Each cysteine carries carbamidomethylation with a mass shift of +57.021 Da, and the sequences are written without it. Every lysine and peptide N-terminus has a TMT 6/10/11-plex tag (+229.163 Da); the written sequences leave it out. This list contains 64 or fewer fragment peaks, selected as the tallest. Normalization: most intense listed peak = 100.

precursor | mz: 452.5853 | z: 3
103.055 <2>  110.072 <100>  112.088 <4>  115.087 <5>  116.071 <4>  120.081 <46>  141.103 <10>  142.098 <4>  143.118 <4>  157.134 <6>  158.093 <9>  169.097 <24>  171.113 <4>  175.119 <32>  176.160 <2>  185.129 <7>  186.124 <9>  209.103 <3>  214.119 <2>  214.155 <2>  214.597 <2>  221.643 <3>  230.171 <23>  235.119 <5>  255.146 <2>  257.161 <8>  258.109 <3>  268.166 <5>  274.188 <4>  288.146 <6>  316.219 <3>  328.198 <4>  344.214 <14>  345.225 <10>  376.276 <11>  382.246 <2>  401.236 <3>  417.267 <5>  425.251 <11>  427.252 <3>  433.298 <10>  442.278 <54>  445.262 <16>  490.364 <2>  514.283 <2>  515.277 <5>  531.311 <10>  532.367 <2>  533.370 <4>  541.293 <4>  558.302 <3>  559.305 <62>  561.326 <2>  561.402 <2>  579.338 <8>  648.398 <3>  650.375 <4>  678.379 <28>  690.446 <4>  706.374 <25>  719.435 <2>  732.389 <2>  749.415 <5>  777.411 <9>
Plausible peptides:
1) NTNFAHPAVR (99%)
Modified residues: only the fixed ones | Formula: C57[13C]4H95N18[15N]O16 | Precursor mass error: +2.4 ppm | Intensity explained: 83% | Bond coverage: 9 of 9 | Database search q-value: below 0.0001 | Neutral mass: 1354.734 Da | Stretches of unproven order: none
Annotation:
103.055 <2>[n/a]  110.072 <100>[Imm-H]  112.088 <4>[Imm-R-NH3]  115.087 <5>[n/a]  116.071 <4>[n/a]  120.081 <46>[Imm-F]  141.103 <10>[internal-PA-CO]  142.098 <4>[n/a]  143.118 <4>[internal-AV-CO]  157.134 <6>[n/a]  158.093 <9>[y1-NH3+]  169.097 <24>[internal-PA]  171.113 <4>[internal-AV]  175.119 <32>[y1+]  176.160 <2>[n/a]  185.129 <7>[n/a]  186.124 <9>[n/a]  209.103 <3>[internal-AH]  214.119 <2>[n/a]  214.155 <2>[n/a]  214.597 <2>[n/a]  221.643 <3>[y4++]  230.171 <23>[intact tag]  235.119 <5>[internal-HP]  255.146 <2>[n/a]  257.161 <8>[y2-NH3+]  258.109 <3>[n/a]  268.166 <5>[internal-PAV]  274.188 <4>[y2+]  288.146 <6>[n/a]  316.219 <3>[a1+]  328.198 <4>[y3-NH3+]  344.214 <14>[b1+]  345.225 <10>[y3+]  376.276 <11>[n/a]  382.246 <2>[n/a]  401.236 <3>[n/a]  417.267 <5>[a2+]  425.251 <11>[y4-NH3+]  427.252 <3>[b2-H2O+]  433.298 <10>[n/a]  442.278 <54>[y4+]  445.262 <16>[b2+]  490.364 <2>[n/a]  514.283 <2>[n/a]  515.277 <5>[n/a]  531.311 <10>[a3+]  532.367 <2>[n/a]  533.370 <4>[n/a]  541.293 <4>[b3-H2O+]  558.302 <3>[n/a]  559.305 <62>[b3+]  561.326 <2>[n/a]  561.402 <2>[n/a]  579.338 <8>[y5+]  648.398 <3>[n/a]  650.375 <4>[y6+]  678.379 <28>[p++]  690.446 <4>[n/a]  706.374 <25>[b4+]  719.435 <2>[n/a]  732.389 <2>[n/a]  749.415 <5>[a5+]  777.411 <9>[b5+]

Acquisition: Derived from Mus musculus. Conditions of this sample: material: skeletal muscle. Digestion enzyme: trypsin. Mass spectrometer: Q Exactive HF.